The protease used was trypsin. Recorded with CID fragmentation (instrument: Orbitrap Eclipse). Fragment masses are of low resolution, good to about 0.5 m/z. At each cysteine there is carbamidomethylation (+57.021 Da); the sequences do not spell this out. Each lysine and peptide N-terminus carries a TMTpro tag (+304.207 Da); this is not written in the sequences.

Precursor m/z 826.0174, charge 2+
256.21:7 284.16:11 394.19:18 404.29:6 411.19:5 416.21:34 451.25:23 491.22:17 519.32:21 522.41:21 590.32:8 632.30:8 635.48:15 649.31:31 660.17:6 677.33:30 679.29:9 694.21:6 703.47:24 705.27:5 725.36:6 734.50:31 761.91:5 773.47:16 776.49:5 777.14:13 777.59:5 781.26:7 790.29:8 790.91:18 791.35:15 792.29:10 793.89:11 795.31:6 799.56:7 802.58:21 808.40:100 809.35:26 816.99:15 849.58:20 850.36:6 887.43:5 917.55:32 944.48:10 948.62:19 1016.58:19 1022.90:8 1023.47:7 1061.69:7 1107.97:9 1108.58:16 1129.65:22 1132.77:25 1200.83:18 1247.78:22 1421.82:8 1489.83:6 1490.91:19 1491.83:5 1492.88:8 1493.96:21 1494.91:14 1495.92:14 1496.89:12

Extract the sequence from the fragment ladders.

Precursor at m/z 826.0174 and 2+, hence neutral mass 1650.020 Da.

In the y series, reading runs from the C-terminus and begins at water plus a proton (19.018):
y1 451.25: +432.23 = K(+304.21)
y2 522.41: +71.16 = A
y3 635.48: +113.07 = L/I
y4 734.50: +99.02 = V
y5 849.58: +115.08 = D
y6 948.62: +99.04 = V
y7 1061.69: +113.07 = L/I
y8 1132.77: +71.08 = A
y9 1247.78: +115.01 = D
From: last y ion; to: whole peptide (MH+); difference: 403.25 = V with the terminal +304.21

With a proton (1.007) as the starting point, the b ladder from the N-terminus reads:
b1 404.29: +403.28 = V with the terminal +304.21
b2 519.32: +115.03 = D
b3 590.32: +71.00 = A
b4 703.47: +113.15 = L/I
b5 802.58: +99.11 = V
b6 917.55: +114.97 = D
b7 1016.58: +99.03 = V
b8 1129.65: +113.07 = L/I
b9 1200.83: +71.18 = A
End of the b ladder to MH+ - H2O: 432.19 = K(+304.21)

The matching sequence is VDALVDVLAK, which has a calculated mass of 1650.021 Da. Note that the steps do not separate L from I.

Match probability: 99%
Fragment ions:
404.29	b1
416.21	y5-H2O²⁺
451.25	y1
491.22	a2
519.32	b2
522.41	y2
590.32	b3
635.48	y3
703.47	b4
734.50	y4
802.58	b5
816.99	precursor-H2O²⁺
849.58	y5
917.55	b6
948.62	y6
1016.58	b7
1061.69	y7
1129.65	b8
1132.77	y8
1200.83	b9
1247.78	y9